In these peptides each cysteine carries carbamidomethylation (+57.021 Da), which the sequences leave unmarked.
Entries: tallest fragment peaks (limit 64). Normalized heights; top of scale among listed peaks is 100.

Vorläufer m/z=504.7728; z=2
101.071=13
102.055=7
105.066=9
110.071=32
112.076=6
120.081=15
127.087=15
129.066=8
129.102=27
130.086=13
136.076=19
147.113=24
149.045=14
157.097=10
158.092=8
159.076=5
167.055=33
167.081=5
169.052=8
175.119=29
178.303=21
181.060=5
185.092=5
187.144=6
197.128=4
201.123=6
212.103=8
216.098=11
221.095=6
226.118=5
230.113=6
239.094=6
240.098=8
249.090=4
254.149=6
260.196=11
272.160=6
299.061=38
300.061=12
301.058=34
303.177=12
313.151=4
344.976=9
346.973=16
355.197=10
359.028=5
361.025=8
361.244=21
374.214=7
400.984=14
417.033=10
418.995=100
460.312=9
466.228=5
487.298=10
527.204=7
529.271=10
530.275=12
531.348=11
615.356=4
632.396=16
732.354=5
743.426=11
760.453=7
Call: M[+15.9949]TQTAVTIK, secure, 99%
Modified residues: oxidation on M1
Formula: C42H77N11O15S
Theoretical neutral mass: 1007.5321 Da
Mass error: -1.1 ppm
Share of listed intensity explained: 22%
Interpreted peaks: 147.113 y1 | 260.196 y2 | 361.244 y3 | 460.312 y4 | 531.348 y5 | 632.396 y6 | 760.453 y7 | 249.090 b2 | 129.102 y1-H2O | 130.086 y1-NH3 | 743.426 y7-NH3 | 185.092 b2-CH4SO | 313.151 b3-CH4SO | 221.095 a2 | 101.071 Imm-Q

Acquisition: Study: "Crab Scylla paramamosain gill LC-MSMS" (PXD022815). The sample analysed here came from Scylla paramamosain. The digestion used trypsin. MS instrument: Orbitrap Fusion Lumos | fragmentation: HCD.